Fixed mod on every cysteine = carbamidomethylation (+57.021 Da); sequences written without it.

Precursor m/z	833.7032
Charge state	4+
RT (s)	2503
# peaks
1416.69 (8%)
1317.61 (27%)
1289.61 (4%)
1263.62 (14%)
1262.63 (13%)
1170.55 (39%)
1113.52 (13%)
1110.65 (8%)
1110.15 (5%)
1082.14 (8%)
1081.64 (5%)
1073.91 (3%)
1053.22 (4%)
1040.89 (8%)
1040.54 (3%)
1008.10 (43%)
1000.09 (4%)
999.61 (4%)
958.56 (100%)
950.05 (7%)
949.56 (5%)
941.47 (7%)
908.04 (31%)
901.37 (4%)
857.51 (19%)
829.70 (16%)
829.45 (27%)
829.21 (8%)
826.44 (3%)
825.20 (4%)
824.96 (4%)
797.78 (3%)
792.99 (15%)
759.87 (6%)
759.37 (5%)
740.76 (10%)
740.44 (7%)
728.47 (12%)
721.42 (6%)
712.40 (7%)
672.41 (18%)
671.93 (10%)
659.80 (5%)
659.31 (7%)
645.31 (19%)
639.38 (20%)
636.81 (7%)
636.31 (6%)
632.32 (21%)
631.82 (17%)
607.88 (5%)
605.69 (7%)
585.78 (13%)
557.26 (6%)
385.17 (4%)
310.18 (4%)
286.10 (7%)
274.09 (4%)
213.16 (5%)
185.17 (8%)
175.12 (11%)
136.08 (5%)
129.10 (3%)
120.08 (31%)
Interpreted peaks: 175.12 y(1), 607.88 y(9)²⁺, 671.93 y(10)²⁺, 728.47 y(11)²⁺, 792.99 y(12)²⁺, 857.51 y(13)²⁺, 908.04 y(14)²⁺, 605.69 y(14)³⁺, 958.56 y(15)²⁺, 639.38 y(15)³⁺, 1008.10 y(16)²⁺, 672.41 y(16)³⁺, 1081.64 y(17)²⁺, 721.42 y(17)³⁺, 1110.15 y(18)²⁺, 740.44 y(18)³⁺, 797.78 y(20)³⁺, 1040.54 y(26)³⁺, 213.16 b(2), 712.40 b(6), 826.44 b(7), 941.47 b(8), 1113.52 b(10), 557.26 b(10)²⁺, 1170.55 b(11), 585.78 b(11)²⁺, 1317.61 b(12), 659.31 b(12)²⁺, 1416.69 b(13), 759.37 b(14)²⁺, 1053.22 b(27)³⁺, 949.56 y(15)-H2O²⁺, 950.05 y(15)-NH3²⁺, 310.18 b(3)-H2O, 185.17 a(2), 1289.61 a(12), 829.21 precursor-H2O⁴⁺, 829.45 precursor-NH3⁴⁺, 120.08 imm F, 759.87 b(14)²⁺ M+1, 829.70 precursor-NH3⁴⁺ M+1, 1082.14 y(17)²⁺ M+1, 1110.65 y(18)²⁺ M+1
Match: IVDRIDNDGDGFVTTEELKTWIKRVQKR (prob. 99%)
Formula: C146H239N43O46
Calculated monoisotopic mass: 3330.7684 Da
Protein match: Reticulocalbin-1 (RCN1, Q15293)
Organism: Homo sapiens
Neutral mass: 3330.784 Da

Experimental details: In terms of species, the sample is from Homo sapiens. The protease here was trypsin. Fragmentation used: HCD.